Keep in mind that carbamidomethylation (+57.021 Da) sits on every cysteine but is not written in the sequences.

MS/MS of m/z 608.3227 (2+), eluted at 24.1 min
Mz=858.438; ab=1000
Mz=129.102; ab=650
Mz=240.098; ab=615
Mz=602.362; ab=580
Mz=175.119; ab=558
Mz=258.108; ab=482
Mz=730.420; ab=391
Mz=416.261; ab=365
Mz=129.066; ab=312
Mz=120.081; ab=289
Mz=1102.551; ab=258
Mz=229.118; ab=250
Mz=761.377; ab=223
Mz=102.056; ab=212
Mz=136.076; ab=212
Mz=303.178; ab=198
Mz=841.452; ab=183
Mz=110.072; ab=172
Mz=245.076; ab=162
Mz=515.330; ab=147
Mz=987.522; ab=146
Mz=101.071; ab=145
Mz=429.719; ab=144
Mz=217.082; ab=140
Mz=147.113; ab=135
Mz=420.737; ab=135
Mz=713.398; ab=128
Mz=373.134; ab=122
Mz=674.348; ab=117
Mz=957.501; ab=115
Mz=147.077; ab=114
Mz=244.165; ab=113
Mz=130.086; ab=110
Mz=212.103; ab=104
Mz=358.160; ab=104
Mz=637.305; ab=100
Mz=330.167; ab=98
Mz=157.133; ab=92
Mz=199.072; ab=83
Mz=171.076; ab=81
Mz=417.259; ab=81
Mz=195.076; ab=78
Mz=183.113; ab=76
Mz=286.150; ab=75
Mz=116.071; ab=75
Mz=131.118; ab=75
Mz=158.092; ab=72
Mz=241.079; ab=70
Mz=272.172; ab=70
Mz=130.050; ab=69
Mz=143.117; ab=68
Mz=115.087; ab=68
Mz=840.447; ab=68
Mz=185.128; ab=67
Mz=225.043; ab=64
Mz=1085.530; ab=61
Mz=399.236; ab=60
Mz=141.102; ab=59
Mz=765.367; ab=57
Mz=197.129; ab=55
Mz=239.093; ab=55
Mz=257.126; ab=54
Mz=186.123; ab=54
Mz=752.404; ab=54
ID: LN[+0.9840]EQQSVLQR
How sure: 99%
Modifications: deamidation on N2 | Calculated mass: 1214.6255 Da | Measured neutral mass: 1214.631 Da
What each peak is:
602.36 y5+
175.12 y1+
730.42 y6+
416.26 y3+
1102.55 y9+
229.12 b2+
102.06 E immonium
303.18 y2+
841.45 y7-NH3+
515.33 y4+
987.52 y8+
101.07 Q immonium
420.74 y7-H2O++
713.40 y6-NH3+
373.13 internal-N[+0.9840]EQ
358.16 b3+
330.17 a3+
286.15 y2-NH3+
158.09 y1-NH3+
1085.53 y9-NH3+
399.24 y3-NH3+

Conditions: The origin of the sample is Homo sapiens. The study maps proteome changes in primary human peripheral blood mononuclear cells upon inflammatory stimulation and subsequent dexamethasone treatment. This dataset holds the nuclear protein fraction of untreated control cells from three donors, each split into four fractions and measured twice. Conditions of this sample: material: peripheral blood mononuclear cells; treatment: untreated control; extract: nuclear proteins; method: Q Exactive LC-MS/MS. Protease used: trypsin. Fragmentation | HCD.